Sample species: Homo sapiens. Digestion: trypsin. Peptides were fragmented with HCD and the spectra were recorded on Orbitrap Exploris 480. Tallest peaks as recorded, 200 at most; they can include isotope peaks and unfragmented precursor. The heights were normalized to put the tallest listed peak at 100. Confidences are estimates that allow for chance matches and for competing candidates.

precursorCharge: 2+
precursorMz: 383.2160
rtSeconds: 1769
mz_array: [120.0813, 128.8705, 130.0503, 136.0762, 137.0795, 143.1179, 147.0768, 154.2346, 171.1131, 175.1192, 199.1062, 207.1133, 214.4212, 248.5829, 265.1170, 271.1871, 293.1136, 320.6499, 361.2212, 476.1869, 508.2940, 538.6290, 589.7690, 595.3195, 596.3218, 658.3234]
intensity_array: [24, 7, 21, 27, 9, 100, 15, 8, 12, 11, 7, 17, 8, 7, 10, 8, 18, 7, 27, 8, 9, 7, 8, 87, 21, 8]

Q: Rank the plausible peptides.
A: GLSFSVR - 0.95

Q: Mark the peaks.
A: y(1)+ at 175.1192; y(3)+ at 361.2212; y(4)+ at 508.2940; y(5)+ at 595.3195; b(2)+ at 171.1131; a(2)+ at 143.1179; imm. F at 120.0813; y(5)+ M+1 at 596.3218